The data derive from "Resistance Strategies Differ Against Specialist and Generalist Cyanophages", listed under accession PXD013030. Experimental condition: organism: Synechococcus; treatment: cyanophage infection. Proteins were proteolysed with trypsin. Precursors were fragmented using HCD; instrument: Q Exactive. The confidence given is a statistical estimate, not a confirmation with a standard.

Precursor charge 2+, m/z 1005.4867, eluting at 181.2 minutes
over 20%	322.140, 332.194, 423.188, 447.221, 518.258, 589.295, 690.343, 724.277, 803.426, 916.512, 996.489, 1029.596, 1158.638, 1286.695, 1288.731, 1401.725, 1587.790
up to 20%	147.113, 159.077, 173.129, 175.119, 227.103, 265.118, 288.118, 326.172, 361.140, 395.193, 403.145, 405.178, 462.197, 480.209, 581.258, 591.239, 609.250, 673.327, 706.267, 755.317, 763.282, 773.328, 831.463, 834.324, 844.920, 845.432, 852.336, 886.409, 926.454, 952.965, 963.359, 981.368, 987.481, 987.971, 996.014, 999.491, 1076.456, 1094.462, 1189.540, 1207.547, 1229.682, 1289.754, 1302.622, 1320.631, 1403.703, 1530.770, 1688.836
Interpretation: TGYTGEDGAELLLTAADGQK
Confidence: firm
Molecular formula: C85H136N22O34 | Precursor error: -0.0 ppm | Share of listed intensity explained: 83% | Residues whose order the peaks leave open: T1-G2, G18-Q19
Identified fragments: 147.113: y1 | 332.194: y3 | 447.221: y4 | 518.258: y5 | 589.295: y6 | 690.343: y7 | 803.426: y8 | 916.512: y9 | 1029.596: y10 | 1158.638: y11 | 1229.682: y12 | 1286.695: y13 | 1401.725: y14 | 1530.770: y15 | 1587.790: y16 | 1688.836: y17 | 844.920: y17(2+) | 926.454: y18(2+) | 159.077: b2 | 322.140: b3 | 423.188: b4 | 480.209: b5 | 609.250: b6 | 724.277: b7 | 852.336: b9 | 1094.462: b11 | 1207.547: b12 | 1320.631: b13 | 405.178: b4-H2O | 462.197: b5-H2O | 591.239: b6-H2O | 706.267: b7-H2O | 834.324: b9-H2O | 1076.456: b11-H2O | 1189.540: b12-H2O | 1302.622: b13-H2O | 395.193: a4 | 581.258: a6 | 996.489: precursor-H2O(2+) | 265.118: int(YT) | 288.118: int(TGE) | 403.145: int(TGED)